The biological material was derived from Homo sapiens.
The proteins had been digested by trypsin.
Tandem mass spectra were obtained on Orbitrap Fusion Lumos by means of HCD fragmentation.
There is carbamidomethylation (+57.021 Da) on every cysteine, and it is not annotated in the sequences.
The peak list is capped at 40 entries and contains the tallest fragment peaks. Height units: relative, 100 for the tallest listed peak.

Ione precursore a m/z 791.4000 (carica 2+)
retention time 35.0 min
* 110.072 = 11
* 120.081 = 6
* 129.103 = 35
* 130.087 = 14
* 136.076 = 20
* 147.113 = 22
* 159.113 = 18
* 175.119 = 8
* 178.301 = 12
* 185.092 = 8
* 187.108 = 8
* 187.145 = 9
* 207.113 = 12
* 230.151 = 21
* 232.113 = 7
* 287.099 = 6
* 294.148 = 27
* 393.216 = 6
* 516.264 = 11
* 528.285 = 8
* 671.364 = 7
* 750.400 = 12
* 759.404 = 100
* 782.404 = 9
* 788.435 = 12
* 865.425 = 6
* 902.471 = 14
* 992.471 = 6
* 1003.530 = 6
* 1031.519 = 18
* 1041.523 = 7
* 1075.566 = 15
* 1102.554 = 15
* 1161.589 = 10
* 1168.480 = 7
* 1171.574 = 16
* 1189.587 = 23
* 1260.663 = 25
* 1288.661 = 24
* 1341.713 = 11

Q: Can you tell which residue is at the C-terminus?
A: Lysine, written K.

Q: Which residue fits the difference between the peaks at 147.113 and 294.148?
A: The gap comes to 147.035. The residue that fits is methionine (M) with oxidation, residue mass 147.035.

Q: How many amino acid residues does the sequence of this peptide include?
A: The peptide is 13 residues long.

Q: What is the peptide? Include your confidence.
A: {"ERIEFLNEASVM(+15.99)K": "confident"}

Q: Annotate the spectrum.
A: y1 +K 147.113; y2 +M(+15.99) 294.148; y3 +V 393.216; b4 528.285; b6 +FL 788.435; b7 +N 902.471; b8 +E 1031.519; b8++ 516.264; b9 +A 1102.554; b10 +S 1189.587; b11 +V 1288.661; y1-H2O 129.103; y1-NH3 130.087; y2-CH4SO 230.151; b10-H2O 1171.574; a10 1161.589; a11 1260.663; precursor-CH4SO++ 759.404; precursor-H2O++ 782.404; imm(F) 120.081